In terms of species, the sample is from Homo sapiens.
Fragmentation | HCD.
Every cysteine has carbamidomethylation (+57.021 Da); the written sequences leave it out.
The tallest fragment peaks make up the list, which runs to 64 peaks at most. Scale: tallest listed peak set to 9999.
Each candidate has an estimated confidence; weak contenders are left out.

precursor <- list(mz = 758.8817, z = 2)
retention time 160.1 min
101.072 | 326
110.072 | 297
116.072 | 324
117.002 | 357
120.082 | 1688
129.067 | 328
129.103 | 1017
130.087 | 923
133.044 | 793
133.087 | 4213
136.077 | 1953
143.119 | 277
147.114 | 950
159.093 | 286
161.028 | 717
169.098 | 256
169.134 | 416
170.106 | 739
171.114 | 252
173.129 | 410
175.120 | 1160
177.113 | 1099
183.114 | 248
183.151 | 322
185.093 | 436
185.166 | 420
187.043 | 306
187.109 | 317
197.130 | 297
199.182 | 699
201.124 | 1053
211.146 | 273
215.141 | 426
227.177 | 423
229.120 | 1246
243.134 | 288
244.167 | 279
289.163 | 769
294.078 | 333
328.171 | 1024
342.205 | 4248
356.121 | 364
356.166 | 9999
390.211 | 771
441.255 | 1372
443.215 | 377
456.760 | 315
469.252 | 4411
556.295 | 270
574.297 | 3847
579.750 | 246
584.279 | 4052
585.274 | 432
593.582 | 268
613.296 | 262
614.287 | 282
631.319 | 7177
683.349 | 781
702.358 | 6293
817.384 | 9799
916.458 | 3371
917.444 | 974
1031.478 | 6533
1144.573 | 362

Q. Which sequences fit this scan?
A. CVLLDVDAGPSTNR
Certainty: 0.99

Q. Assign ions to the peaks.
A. 817.384 y8, 631.319 y6, 1031.478 y10, 702.358 y7, 342.205 LLD internal, 574.297 y5, 916.458 y9, 229.120 LD internal, 175.120 y1, 201.124 LD-CO internal, 133.044 a1, 390.211 y3, 289.163 y2, 199.182 LL-CO internal, 185.093 PS internal, 227.177 LL internal, 443.215 LDVD internal, 1144.573 y11, 129.067 AG internal, 101.072 AG-CO internal, 614.287 y6-NH3